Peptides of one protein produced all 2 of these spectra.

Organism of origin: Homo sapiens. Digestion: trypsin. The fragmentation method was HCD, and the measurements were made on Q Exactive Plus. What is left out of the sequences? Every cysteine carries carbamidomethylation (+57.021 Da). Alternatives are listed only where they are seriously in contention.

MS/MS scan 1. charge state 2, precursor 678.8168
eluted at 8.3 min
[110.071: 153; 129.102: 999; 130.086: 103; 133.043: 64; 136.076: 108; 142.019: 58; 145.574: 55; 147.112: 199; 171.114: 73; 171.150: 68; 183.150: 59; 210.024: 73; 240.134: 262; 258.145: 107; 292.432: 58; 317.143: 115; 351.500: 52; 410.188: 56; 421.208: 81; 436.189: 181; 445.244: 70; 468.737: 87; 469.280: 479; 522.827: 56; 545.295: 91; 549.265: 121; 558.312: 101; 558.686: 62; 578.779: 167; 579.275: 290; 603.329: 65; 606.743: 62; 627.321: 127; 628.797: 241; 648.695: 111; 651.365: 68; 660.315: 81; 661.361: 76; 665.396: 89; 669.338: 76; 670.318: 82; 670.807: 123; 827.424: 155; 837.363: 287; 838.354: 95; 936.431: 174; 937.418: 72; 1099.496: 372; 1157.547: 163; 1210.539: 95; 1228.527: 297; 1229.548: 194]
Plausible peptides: {"KEYVCQLCEK": "99%"}
Fragment ions: y1-H2O (129.102) | y8 (1099.496) | y9 (1228.527) | y6 (837.363) | b2-H2O (240.134) | y1 (147.112) | y3 (436.189) | y7 (936.431) | y4 (549.265) | Y immonium (136.076) | b2 (258.145) | y1-NH3 (130.086) | b9 (1210.539) | precursor-NH3(2+) (670.318) | y5-NH3 (660.315) | b3 (421.208) | C(cam) immonium (133.043)

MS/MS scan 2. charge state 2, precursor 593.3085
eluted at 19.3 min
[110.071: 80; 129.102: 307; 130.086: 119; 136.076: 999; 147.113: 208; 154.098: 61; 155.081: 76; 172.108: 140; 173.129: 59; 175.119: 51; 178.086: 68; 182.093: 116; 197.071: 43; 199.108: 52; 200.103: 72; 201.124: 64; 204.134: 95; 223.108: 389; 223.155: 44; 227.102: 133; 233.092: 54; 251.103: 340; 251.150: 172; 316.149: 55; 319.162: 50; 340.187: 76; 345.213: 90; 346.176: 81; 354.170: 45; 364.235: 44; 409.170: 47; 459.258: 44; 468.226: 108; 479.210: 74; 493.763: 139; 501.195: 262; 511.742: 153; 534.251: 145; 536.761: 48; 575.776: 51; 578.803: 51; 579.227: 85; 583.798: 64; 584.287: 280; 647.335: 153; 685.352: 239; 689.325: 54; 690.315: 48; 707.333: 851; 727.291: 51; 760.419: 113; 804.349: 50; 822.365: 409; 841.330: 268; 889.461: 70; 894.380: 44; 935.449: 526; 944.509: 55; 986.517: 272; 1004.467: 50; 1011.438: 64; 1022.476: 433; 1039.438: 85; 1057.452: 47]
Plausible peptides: {"QAPEILGSAN(deam)GK": "98%"}
Fragment ions: b11-NH3 (1022.476) | y1-H2O (129.102) | y10 (986.517) | y1 (147.113) | y7 (647.335) | y6 (534.251) | a2 (172.108) | y10(2+) (493.763) | y1-NH3 (130.086) | b2-H2O (182.093) | y8 (760.419) | y2 (204.134) | internal PEI (340.187) | b2 (200.103) | y9 (889.461) | y3 (319.162) | b4-NH3 (409.170)

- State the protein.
  Histone-lysine N-methyltransferase NSD2 (NSD2, O96028).

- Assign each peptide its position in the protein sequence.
  QAPEILGSANGK (23-34), KEYVCQLCEK (666-675).

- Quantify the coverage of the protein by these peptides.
  The peptides include 22 of the 1365 residues of the protein (2%).